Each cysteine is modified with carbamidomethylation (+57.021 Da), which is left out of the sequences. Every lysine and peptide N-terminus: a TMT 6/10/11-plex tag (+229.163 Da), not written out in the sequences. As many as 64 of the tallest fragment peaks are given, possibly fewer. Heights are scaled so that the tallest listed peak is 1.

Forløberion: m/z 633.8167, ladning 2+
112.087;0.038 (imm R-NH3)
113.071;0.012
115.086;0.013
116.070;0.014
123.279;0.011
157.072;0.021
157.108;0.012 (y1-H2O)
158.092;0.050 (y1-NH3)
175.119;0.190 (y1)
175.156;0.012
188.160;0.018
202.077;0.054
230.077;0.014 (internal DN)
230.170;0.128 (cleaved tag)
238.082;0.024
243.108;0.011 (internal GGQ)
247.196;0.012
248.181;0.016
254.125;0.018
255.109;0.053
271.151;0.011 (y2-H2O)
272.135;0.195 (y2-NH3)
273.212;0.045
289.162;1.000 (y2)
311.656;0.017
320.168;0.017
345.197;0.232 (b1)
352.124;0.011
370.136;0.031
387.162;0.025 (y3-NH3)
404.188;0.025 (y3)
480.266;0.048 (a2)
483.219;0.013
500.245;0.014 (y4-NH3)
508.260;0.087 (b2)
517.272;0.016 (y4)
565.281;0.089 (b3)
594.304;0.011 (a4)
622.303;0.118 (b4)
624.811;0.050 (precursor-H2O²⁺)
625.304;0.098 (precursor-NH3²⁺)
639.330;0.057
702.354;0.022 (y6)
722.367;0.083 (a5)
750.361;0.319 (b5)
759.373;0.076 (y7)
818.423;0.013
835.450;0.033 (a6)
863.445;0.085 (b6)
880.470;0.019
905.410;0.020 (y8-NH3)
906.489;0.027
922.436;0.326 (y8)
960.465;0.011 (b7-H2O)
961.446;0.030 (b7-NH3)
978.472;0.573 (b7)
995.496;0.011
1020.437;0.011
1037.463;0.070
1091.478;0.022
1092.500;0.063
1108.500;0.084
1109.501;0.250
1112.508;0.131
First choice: DYGGQLDNR
Confidence: 99%
PTMs: only the fixed ones; Formula: C50[13C]4H84N15[15N]O19; Monoisotopic mass: 1265.6203 Da; Precursor mass error: -1.2 ppm; Intensity explained: 78%; Bonds covered: 8 of 8; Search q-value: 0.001; Observed mass: 1265.619 Da; Residues whose order the peaks leave open: none

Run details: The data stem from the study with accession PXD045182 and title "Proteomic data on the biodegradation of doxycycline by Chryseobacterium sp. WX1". Sample: Chryseobacterium sp. P567. Experimental condition: strain: WX1; material: cells; time: 24 h; medium: doxycycline degradation medium. Digested with trypsin. These are HCD spectra acquired on Orbitrap Exploris 480.